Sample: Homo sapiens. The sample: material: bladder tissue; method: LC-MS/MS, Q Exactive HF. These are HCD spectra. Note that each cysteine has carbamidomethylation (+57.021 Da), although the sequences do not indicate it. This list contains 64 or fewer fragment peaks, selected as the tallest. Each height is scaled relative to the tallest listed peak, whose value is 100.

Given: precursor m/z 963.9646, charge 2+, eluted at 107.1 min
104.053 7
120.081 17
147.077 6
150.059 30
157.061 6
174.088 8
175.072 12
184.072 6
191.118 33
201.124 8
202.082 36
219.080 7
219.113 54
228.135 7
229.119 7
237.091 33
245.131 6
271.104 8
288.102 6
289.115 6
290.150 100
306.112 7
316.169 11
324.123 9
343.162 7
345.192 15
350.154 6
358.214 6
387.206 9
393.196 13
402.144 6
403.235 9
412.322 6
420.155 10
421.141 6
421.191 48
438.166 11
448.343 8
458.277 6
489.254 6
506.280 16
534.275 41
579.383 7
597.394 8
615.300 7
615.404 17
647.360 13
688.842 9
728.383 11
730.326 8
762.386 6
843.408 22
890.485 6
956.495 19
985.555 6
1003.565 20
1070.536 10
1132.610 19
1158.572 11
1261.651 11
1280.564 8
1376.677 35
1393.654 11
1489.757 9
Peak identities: 150.059 is y1 +M; 237.091 is y2 +S; 324.123 is y3 +S; 438.166 is y4 +N; 1280.564 is y11; 1393.654 is y12 +I; 219.113 is b2 +AF; 290.150 is b3 +A; 421.191 is b4 +M; 534.275 is b5 +I; 647.360 is b6 +I; 762.386 is b7 +D; 890.485 is b8 +K; 1003.565 is b9 +L; 1132.610 is b10 +E; 1261.651 is b11 +E; 1376.677 is b12 +D; 688.842 is b12^2+; 1489.757 is b13 +I; 219.080 is y2-H2O; 306.112 is y3-H2O; 420.155 is y4-H2O; 421.141 is y4-NH3; 985.555 is b9-H2O; 191.118 is a2; 393.196 is a4; 506.280 is a5; 147.077 is int(SS-CO); 157.061 is int(SS-H2O); 174.088 is int(NS-CO); 175.072 is int(SS); 184.072 is int(NS-H2O); 201.124 is int(ID-CO); 202.082 is int(NS); 228.135 is int(IN); 229.119 is int(ID); 245.131 is int(MI); 271.104 is int(NSS-H2O); 289.115 is int(NSS); 316.169 is int(AMI); 343.162 is int(DIN); 350.154 is int(FAM); 358.214 is int(MII); 104.053 is Imm-M; 120.081 is Imm-F
Match: AFAMIIDKLEEDINSSM - almost certain
Modified residues: none; Theoretical neutral mass: 1925.9115 Da; Intensity explained: 80%; From protein: Poly(rC)-binding protein 1 (PCBP1, Q15365); Taxon: Homo sapiens; Order not shown by the fragments: A1-F2